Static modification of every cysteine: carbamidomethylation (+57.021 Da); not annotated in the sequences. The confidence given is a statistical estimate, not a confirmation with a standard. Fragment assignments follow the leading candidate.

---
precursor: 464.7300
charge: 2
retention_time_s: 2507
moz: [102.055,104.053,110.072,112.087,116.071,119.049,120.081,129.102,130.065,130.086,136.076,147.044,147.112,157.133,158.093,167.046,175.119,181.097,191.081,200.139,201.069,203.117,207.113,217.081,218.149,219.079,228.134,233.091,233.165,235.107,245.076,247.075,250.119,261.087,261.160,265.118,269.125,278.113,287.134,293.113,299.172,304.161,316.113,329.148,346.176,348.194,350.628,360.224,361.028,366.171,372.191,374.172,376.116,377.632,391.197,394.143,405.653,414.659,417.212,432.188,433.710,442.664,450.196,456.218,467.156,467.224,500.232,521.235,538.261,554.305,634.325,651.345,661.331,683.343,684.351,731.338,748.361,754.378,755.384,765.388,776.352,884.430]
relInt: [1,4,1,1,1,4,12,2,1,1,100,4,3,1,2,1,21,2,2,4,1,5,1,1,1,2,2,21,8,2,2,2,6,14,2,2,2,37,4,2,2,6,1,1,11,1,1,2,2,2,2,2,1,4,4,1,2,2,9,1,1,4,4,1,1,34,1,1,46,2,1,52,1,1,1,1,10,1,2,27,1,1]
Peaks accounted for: 175.12 y1, 304.16 y2, 467.22 y3, 538.26 y4, 651.35 y5, 765.39 y6, 278.11 b2, 391.20 b3, 158.09 y1-NH3, 287.13 y2-NH3, 450.20 y3-NH3, 521.24 y4-NH3, 748.36 y6-NH3, 261.09 b2-NH3, 374.17 b3-NH3, 250.12 a2, 456.22 precursor-NH3^2, 200.14 int NL-CO, 207.11 int AY-CO, 228.13 int NL, 235.11 int AY, 265.12 int YE-CO, 293.11 int YE, 299.17 int NLA, 348.19 int LAY, 102.06 immonium E, 112.09 immonium R-NH3, 136.08 immonium Y
Candidate sequences:
1) YNLAYER: 99%
PTMs: none; Precursor mass error: +0.4 ppm; Bond coverage: 6 of 6; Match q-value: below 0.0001; Precursor neutral mass: 927.445 Da; Residues whose order the peaks leave open: none

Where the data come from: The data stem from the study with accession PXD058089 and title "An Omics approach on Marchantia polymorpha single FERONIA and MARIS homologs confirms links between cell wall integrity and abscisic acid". The biological source of the sample is Marchantia polymorpha. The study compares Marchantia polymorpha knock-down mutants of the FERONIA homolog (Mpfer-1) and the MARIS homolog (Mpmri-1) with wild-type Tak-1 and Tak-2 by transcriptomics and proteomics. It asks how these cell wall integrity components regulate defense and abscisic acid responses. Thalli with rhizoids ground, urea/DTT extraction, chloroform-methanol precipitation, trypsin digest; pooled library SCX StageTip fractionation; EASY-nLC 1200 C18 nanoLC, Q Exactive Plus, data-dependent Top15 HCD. Conditions of this sample: run type: fraction series; material: thallus with rhizoids; pooled conditions: Tak-1, Tak-2, Mpfer-1, Mpmri-1; extract: strong cation exchange fractionation; fraction: SCX fraction 8. Proteolysis was carried out with trypsin. Spectra from Q Exactive Plus, fragmentation method HCD.